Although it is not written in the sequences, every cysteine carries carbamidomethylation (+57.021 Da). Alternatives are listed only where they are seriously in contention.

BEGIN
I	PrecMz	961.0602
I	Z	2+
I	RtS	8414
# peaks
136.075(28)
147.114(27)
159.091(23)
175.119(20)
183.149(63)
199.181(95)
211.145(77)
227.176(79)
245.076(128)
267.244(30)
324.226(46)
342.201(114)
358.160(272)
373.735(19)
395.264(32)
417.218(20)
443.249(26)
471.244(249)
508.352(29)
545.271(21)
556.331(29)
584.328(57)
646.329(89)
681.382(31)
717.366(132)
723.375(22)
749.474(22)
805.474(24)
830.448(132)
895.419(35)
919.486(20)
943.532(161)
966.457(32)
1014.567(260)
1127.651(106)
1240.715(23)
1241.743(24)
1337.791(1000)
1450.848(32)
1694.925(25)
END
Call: LIDELPIIALLATQANGR (confidence 99%)
Modifications: none | Calculated mass: 1920.1044 Da | Share of listed intensity explained: 90% | Protein: 3-phosphoshikimate 1-carboxyvinyltransferase (aroA, Q8DUV8) | Protein's organism: Streptococcus mutans
Assigned peaks: y1 175.12; int. LP-CO 183.15; a2 199.18; int. LP 211.15; b2 227.18; int. DE 245.08; int. LPI 324.23; b3 342.20; int. IDE 358.16; int. PIIA 395.26; y4 417.22; a4 443.25; b4 471.24; int. PIIAL 508.35; y5 545.27; a5 556.33; b5 584.33; y6 646.33; b6 681.38; y7 717.37; y8 830.45; y9 943.53; y10 1014.57; y11 1127.65; y13 1337.79; y16 1694.93

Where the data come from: The sample originates from Streptococcus mutans serotype C. Sample conditions: material: cytoplasmic membrane; medium: Terleckyj defined medium; genotype: sfp deletion. Cleavage enzyme: trypsin. Spectrometer: Q Exactive HF.